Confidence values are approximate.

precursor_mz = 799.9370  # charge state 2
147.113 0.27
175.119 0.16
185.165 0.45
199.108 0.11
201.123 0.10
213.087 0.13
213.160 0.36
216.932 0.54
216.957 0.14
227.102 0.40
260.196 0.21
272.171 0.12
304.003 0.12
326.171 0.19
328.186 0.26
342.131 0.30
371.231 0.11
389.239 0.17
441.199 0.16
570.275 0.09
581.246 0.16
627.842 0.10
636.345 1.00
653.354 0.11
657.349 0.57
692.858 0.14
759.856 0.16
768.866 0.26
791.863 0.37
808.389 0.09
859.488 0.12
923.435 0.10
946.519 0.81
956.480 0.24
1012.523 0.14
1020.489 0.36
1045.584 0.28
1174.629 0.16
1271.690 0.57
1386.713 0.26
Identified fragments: y1+ +K at 147.113 | y2+ +L at 260.196 | y3+ +E at 389.239 | y7+ at 859.488 | y8+ +S at 946.519 | y9+ +V at 1045.584 | y10+ +E at 1174.629 | y11+ +P at 1271.690 | y11++ at 636.345 | y12+ +D at 1386.713 | b2+ +VL at 213.160 | b3+ +D at 328.186 | b6+ +PEV at 653.354 | y3-H2O+ at 371.231 | a2+ at 185.165 | internal PE-CO at 199.108 | internal DP at 213.087 | internal PE at 227.102 | internal LDP at 326.171 | internal DPE at 342.131 | internal DPEV at 441.199
Possible sequences:
- VLDPEVSQQTIELK (prob. 0.99)
Modified residues: none
Monoisotopic mass: 1597.8563 Da
Backbone bonds with an ion: 9 of 13
Protein: Intraflagellar transport protein 20 homolog (IFT20, Q58CS6)
Protein's organism: Bos taurus
Residues whose order the peaks leave open: V1-L2, Q8-I11

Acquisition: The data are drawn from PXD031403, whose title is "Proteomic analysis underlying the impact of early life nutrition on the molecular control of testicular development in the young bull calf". Sample origin: Bos taurus. The enzyme used for digestion was trypsin. Instrument: Q Exactive, HCD.